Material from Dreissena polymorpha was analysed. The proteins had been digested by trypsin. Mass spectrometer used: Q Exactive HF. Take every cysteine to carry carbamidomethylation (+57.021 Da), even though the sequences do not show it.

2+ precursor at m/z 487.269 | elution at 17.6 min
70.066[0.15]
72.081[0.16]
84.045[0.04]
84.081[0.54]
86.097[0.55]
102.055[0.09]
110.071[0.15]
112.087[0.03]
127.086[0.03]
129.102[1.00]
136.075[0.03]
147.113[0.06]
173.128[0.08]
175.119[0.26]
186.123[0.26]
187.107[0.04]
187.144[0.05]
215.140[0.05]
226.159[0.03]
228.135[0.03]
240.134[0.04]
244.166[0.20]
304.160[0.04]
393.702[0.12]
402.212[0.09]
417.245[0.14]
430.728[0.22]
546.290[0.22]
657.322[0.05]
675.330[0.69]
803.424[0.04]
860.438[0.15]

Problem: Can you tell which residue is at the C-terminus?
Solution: R, arginine.

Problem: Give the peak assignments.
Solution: Imm-E-H2O 84.045; Imm-K-NH3 84.081; Imm-L/I 86.097; Imm-E 102.055; Imm-R-NH3 112.087; y1 175.119; internal GK 186.123; y2 304.160; y6-NH3^2+ 393.702; y6^2+ 402.212; y3 417.245; y7^2+ 430.728; y4 546.290; y5-H2O 657.322; y5 675.330; y6 803.424; y7 860.438

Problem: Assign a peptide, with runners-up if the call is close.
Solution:
1. LGKEEIER (prob. 0.99)

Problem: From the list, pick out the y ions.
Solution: y1, y2, y3, y4, y5, y6 and y7.

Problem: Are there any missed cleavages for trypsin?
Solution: The missed-cleavage count is 1, with no cut after K3.

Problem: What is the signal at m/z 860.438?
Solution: Peak at m/z 860.438, assigned y7: the last 7 residues (GKEEIER), charge 1+.